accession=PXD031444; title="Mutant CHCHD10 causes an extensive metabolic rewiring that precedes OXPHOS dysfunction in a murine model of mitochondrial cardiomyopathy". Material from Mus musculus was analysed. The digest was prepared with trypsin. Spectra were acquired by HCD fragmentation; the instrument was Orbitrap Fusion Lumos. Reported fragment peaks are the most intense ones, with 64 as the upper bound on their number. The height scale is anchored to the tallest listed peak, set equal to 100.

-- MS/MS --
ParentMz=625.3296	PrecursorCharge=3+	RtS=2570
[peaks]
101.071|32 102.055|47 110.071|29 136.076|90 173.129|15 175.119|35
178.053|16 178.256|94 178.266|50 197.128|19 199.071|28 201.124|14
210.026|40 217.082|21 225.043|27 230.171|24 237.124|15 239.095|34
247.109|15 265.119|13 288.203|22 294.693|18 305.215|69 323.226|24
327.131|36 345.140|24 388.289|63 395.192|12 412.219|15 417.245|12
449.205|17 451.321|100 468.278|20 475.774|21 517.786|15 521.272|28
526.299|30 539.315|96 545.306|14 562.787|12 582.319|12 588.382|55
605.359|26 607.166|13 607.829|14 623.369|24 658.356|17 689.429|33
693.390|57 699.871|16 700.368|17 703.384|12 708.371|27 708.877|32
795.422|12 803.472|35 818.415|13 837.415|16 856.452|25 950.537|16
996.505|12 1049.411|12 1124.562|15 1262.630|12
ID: GAESITTYTFNTHK[+304.2071]
Match confidence: 0.99
PTMs: a TMTpro tag on K14
Monoisotopic mass: 1872.9542 Da
Precursor error: +6.8 ppm
Bonds covered: 10 of 13
From protein: Centromere protein V (Cenpv, Q9CXS4)
Residues: 174-187
Measured neutral mass: 1872.967 Da
Order taken from the database: G1-S4
Marked peaks: 101.07 a2 | 102.06 imm(E) | 110.07 imm(H) | 136.08 imm(Y) | 294.69 y2(2+) | 305.22 whole tag | 327.13 b4-H2O | 345.14 b4 | 451.32 y1 | 475.77 y5(2+) | 517.79 y6-NH3(2+) | 526.30 y6(2+) | 588.38 y2 | 607.83 y7(2+) | 658.36 y8(2+) | 689.43 y3 | 699.87 y9-H2O(2+) | 700.37 y9-NH3(2+) | 708.88 y9(2+) | 803.47 y4 | 950.54 y5